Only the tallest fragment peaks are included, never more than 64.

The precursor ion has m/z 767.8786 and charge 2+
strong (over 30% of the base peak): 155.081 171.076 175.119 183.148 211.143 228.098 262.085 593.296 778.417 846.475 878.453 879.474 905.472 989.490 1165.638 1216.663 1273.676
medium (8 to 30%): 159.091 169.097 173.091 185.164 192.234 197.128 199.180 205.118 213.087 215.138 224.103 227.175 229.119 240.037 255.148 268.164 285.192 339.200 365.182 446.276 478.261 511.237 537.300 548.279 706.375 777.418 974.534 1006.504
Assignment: TC(+57.02)GPLQTALDLW(+31.99)K (0.90)
Elemental formula: C67H107N17O22S; Calculated monoisotopic mass: 1533.7497 Da; Error: -4.6 ppm; Intensity explained: 36%; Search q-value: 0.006; Measured neutral mass: 1533.743 Da; Residues the ladder does not order: T1-C2, P4-L5, W12-K13
What each peak is: imm W at 159.091 | b2 at 262.085 | GPL internal at 268.164 | PLQ internal at 339.200 | y2 at 365.182 | y3 at 478.261 | b5-H2O at 511.237 | y4 at 593.296 | y5 at 706.375 | y6 at 777.418 | y7 at 878.453 | y8-NH3 at 989.490 | y8 at 1006.504 | y10 at 1216.663 | y11 at 1273.676

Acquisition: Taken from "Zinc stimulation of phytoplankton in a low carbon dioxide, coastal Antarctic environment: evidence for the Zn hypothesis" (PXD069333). Digest: trypsin. The mass spectrometer used for acquisition was Orbitrap Fusion.